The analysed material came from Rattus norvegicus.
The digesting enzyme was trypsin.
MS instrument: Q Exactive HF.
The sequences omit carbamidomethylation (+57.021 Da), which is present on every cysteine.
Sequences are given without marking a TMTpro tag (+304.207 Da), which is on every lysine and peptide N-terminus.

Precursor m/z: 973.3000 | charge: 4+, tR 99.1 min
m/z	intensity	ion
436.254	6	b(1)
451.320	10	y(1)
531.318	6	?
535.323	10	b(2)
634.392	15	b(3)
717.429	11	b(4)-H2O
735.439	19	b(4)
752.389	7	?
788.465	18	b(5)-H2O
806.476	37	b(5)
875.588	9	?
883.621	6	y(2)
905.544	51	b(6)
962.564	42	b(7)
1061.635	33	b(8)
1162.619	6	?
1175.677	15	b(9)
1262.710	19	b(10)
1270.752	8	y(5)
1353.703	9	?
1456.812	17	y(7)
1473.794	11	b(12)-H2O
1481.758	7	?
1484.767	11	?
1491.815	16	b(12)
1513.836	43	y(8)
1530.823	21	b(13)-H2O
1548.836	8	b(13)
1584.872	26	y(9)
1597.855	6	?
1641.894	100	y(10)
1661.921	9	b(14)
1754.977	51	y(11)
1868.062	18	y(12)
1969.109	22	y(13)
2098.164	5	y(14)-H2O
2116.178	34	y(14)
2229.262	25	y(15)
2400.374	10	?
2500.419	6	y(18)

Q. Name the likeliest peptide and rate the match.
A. MVVTAVGVNSQTGIIFTLLGAGGEEEEKK
Match probability: 0.99

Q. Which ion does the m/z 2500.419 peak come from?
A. Identity of m/z 2500.419: y(18) - the last 18 residues (TGIIFTLLGAGGEEEEKK), charge 1+.

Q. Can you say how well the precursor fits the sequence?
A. Error in ppm: +0.4 (calculated m/z 973.2996).

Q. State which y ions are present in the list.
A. y1, y2, y5, y7, y8, y9, y10, y11, y12, y13, y14, y15 and y18.

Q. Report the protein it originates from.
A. Plasma membrane calcium-transporting ATPase 2 (Atp2b2, P11506), residues 271 to 299 (other genes whose proteins hold it: 2).